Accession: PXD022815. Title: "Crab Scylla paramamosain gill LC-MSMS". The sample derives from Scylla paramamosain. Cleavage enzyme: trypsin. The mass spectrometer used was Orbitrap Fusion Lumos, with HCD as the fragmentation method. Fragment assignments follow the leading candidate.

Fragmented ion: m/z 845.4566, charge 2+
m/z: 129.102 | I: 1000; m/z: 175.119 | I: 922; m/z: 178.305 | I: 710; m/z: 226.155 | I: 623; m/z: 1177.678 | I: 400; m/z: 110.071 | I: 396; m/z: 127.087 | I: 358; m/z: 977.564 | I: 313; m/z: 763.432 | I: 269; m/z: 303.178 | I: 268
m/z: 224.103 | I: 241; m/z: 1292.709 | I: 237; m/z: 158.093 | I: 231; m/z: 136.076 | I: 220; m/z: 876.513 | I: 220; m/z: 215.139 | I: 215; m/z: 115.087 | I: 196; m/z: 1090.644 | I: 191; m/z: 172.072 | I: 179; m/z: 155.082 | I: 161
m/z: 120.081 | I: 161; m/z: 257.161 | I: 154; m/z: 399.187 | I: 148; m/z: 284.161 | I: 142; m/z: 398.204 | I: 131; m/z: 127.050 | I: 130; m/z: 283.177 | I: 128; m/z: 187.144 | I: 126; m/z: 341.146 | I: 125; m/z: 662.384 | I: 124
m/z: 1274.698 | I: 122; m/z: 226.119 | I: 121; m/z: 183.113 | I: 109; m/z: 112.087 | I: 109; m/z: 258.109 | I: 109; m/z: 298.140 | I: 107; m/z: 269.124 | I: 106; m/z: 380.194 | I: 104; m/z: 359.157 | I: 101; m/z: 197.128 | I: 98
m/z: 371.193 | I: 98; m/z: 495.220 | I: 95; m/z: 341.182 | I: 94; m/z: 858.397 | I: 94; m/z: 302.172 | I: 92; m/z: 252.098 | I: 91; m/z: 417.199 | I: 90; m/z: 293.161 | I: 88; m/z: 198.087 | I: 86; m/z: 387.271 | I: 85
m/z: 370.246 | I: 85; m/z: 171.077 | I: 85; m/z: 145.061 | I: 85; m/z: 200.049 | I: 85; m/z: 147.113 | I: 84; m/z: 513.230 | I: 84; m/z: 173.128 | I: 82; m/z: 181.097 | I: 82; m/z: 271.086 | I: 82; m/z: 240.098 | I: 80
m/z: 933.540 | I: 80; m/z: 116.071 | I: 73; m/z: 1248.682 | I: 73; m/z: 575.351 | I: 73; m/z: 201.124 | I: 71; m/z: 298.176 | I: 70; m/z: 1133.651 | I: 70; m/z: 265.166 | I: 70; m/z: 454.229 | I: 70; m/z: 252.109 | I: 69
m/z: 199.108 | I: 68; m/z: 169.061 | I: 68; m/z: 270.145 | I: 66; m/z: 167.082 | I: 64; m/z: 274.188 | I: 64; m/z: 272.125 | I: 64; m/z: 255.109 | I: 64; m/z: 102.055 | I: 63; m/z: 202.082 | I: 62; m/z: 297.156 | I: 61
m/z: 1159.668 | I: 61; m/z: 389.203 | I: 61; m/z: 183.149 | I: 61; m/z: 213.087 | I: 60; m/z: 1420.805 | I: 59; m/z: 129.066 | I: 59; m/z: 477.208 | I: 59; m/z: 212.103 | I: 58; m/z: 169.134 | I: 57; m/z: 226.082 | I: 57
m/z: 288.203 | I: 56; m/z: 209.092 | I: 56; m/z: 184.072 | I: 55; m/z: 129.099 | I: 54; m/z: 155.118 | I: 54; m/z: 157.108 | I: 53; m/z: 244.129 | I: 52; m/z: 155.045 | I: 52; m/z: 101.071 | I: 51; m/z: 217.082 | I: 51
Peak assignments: 112.09 imm. R-NH3, 145.06 a2, 155.05 b2-H2O, 157.11 y1-H2O, 158.09 y1-NH3, 175.12 y1, 252.10 b3-H2O, 257.16 y2-NH3, 274.19 y2, 283.18 GPK internal, 284.16 SLT-H2O internal, 302.17 SLT internal, 341.18 PKD internal, 370.25 y3-NH3, 380.19 b4-H2O, 387.27 y3, 389.20 ITSS internal, 398.20 b4, 399.19 b8-NH3++, 417.20 DSLT internal, 495.22 b5-H2O, 513.23 b5, 575.35 y5, 662.38 y6, 763.43 y7, 876.51 y8, 977.56 y9, 1090.64 y10, 1159.67 y11-H2O, 1177.68 y11, 1274.70 y12-H2O, 1292.71 y12, 1420.81 y13
Potential peptides:
1. DGPKDSLTITSSTLVR, 99%
Modified residues: none | Elemental formula: C71H124N20O27 | Calculated mass: 1688.8945 Da | Precursor mass error: +2.5 ppm | Cleavages seen: 12 of 15 | Precursor neutral mass: 1688.899 Da